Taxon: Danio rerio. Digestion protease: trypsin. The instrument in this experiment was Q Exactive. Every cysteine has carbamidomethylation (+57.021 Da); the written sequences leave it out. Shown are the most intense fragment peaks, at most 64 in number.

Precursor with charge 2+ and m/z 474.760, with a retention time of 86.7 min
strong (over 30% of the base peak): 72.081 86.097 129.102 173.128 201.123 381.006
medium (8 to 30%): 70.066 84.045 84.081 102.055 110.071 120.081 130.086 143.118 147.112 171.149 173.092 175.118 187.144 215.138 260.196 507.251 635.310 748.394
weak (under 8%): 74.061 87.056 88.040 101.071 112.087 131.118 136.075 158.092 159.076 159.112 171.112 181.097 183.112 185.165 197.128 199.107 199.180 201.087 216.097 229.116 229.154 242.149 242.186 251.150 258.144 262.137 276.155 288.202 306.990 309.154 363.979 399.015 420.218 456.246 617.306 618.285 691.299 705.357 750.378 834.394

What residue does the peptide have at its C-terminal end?
Arginine [R].

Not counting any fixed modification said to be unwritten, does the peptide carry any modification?
Nope.

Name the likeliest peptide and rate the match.
SLIQSSASR (confident)

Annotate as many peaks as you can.
imm(Q-NH3)	84.045
imm(L/I)	86.097
imm(Q)	101.071
imm(R-NH3)	112.087
y1-NH3	158.092
a2	173.128
y1	175.118
b2-H2O	183.112
b2	201.123
y6-H2O++	309.154
y4	420.218
y5	507.251
y6-NH3	618.285
y6	635.310
y7	748.394

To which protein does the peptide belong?
Novel protein similar to human proliferation-associated 2G4 protein (PA2G4) (pa2g4a, Q8AW82), residues 355 to 363.

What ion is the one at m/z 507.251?
The signal at m/z 507.251 corresponds to y5, namely the last 5 residues (SSASR), charge 1+.

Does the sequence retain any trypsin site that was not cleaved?
The peptide contains none.

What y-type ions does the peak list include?
y1, y4, y5, y6 and y7.